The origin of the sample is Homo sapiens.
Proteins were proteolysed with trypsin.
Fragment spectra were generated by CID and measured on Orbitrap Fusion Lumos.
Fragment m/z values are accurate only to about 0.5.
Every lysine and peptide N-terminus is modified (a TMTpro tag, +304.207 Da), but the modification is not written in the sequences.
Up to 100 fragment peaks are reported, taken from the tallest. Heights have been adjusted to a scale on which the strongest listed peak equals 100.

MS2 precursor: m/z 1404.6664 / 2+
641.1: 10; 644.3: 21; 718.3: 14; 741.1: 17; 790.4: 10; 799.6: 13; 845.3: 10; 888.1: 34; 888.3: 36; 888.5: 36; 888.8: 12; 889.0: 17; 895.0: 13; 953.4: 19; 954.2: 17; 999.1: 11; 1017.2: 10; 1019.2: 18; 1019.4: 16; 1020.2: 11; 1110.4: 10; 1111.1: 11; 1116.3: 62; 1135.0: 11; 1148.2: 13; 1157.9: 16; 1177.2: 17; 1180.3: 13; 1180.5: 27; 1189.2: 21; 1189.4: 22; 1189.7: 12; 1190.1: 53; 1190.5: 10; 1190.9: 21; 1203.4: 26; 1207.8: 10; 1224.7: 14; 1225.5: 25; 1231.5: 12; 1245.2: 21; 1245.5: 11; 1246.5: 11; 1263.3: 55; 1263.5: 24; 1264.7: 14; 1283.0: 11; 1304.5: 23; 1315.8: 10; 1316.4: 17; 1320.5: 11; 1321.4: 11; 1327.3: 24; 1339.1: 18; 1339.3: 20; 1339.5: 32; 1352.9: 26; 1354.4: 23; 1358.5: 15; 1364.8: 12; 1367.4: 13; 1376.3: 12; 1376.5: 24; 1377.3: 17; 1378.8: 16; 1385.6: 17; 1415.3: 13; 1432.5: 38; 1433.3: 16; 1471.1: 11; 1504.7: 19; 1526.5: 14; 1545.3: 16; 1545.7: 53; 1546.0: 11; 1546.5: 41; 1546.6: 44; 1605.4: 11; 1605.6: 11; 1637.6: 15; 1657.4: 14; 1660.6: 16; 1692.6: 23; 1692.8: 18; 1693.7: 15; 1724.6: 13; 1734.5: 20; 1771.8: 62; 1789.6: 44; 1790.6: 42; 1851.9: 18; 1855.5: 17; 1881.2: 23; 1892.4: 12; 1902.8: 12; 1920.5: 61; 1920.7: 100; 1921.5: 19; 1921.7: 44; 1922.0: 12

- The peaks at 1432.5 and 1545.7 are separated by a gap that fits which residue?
  They sit 113.2 apart, and that matches leucine or isoleucine (L/I) (residue mass 113.1).

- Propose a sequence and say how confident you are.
  DIEQYYSTQIDEMPM[Oxidation]NVADLI
Estimated confidence: confident, 99%

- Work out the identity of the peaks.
  y8+	888.3
y9+	1019.2
y10+	1148.2
y11+	1263.3
y12+	1376.5
y13+	1504.7
y14+	1605.6
y15+	1692.6
y16+	1855.5
b4+	790.4
b5+	953.4
b6+	1116.3
b7+	1203.4
b8+	1304.5
b9+	1432.5
b10+	1545.7
b11+	1660.6
b12+	1789.6
b13+	1920.7
b13-H2O+	1902.8
y6+ or b3-H2O+	644.3
b9+ M+1	1433.3
b12+ M+1	1790.6

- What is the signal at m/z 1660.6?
  m/z 1660.6, ion b11+, the first 11 residues (DIEQYYSTQID), charge 1+.

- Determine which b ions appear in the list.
  b4, b5, b6, b7, b8, b9, b10, b11, b12 and b13.

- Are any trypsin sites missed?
  Count: 0.

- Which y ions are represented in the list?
  y8, y9, y10, y11, y12, y13, y14, y15 and y16.